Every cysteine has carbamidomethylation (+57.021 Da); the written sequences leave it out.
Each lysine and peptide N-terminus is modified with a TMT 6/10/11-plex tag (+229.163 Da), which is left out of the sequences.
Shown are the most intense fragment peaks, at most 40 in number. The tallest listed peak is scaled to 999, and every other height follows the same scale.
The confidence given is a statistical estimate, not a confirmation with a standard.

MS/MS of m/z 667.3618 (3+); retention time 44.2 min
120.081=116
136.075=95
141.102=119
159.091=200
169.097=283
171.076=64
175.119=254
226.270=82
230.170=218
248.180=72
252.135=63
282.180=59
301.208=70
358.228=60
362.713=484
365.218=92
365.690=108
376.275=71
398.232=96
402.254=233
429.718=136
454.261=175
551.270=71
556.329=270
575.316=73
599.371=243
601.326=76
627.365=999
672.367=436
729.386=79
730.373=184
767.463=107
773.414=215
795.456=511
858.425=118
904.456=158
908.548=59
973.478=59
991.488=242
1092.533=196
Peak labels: 175.119 = y1 | 575.316 = y5 | 672.367 = y6 | 773.414 = y7 | 904.456 = y8 | 991.488 = y9 | 1092.533 = y10 | 301.208 = b1 | 402.254 = b2 | 556.329 = b4 | 627.365 = b5 | 795.456 = b7 | 908.548 = b8 | 973.478 = y9-H2O | 599.371 = a5 | 767.463 = a7 | 141.102 = int. AP-CO | 169.097 = int. AP | 282.180 = int. PAL | 230.170 = whole tag
Proposed peptide: ATPGAPALTSMTPTAVER
Assignment confidence: very strong
Bonds covered: 12 of 17
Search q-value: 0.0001
Order not fixed by the main ion series: P3-G4, P6-A7, T14-E17

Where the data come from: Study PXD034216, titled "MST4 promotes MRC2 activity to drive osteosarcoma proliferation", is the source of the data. The biological source of the sample is Homo sapiens. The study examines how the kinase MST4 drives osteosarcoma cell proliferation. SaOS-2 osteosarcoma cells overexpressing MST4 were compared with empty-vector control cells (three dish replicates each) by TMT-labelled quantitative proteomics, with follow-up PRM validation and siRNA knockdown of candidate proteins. Recorded for this sample: strain: SaOS-2; material: osteosarcoma cells; tmt mix: MST4 overexpression and empty vector control, three replicates each. The protease used was trypsin. Precursors were fragmented using HCD; instrument: Orbitrap Fusion.